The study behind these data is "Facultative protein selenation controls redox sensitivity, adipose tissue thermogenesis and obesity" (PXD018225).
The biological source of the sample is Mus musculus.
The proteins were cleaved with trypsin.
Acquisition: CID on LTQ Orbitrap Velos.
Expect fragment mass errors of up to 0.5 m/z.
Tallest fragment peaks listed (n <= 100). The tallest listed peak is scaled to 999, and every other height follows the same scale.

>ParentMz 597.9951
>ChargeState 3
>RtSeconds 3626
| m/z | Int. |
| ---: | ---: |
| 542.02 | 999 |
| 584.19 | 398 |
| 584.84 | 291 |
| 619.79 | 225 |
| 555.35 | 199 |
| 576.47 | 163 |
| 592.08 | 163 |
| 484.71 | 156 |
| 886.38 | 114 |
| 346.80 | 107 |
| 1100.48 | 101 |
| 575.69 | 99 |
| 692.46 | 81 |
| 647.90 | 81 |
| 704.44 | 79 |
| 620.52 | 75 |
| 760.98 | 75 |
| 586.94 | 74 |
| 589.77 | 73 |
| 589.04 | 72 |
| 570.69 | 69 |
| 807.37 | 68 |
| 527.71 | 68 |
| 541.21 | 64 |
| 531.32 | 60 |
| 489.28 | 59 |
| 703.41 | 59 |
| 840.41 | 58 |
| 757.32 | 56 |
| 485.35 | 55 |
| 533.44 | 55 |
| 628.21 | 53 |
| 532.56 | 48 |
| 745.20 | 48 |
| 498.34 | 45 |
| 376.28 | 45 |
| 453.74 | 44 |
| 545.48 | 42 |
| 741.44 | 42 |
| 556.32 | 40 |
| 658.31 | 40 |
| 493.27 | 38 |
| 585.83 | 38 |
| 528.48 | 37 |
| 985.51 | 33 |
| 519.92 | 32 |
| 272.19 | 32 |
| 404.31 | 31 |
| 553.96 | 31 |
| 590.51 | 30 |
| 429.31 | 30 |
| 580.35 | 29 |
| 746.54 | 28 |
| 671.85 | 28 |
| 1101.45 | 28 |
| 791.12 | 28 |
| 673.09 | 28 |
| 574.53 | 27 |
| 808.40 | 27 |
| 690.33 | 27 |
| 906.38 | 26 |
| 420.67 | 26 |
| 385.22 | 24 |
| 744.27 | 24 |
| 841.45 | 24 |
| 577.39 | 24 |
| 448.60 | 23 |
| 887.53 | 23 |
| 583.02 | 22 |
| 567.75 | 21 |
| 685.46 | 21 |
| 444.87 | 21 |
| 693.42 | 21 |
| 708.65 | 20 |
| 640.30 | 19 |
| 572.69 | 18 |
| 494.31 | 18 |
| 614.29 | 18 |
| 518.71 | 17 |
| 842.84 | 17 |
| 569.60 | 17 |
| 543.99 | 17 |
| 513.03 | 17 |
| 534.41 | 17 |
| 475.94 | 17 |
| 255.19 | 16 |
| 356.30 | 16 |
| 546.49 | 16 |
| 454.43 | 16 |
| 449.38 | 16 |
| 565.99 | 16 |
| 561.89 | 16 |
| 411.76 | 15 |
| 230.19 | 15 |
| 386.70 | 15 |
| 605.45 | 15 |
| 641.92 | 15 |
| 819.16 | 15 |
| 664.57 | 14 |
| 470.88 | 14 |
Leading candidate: [TMT6plex]-SIC[Nethylmaleimide]VEVDHGLLPR - very high
Modifications: a TMT 6/10/11-plex tag on the N-terminus and N-ethylmaleimide on C3
Molecular formula: C76[13C]4H131N20[15N]O23S
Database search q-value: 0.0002
From protein: Thyroid hormone-inducible hepatic protein (Thrsp, Q62264)
Residues: 65-77
Species: Mus musculus
Residues the ladder does not order: S1-C3, P12-R13
Identified fragments:
272.19: y2
346.80: y6++
385.22: y3
404.31: y7++
453.74: y8++
484.71: b6-H2O++ or b6-NH3++
498.34: y4
542.02: b7-H2O++
555.35: y5
556.32: y5 isotope
567.75: y10++
592.08: prec-H2O+++
619.79: b8++
647.90: b9++
658.31: b3
692.46: y6
693.42: y6 isotope
704.44: b10++
757.32: b4
760.98: b11++
807.37: y7
808.40: y7 isotope
886.38: b5
887.53: b5 isotope
906.38: y8
985.51: b6
1100.48: b7
1101.45: b7 isotope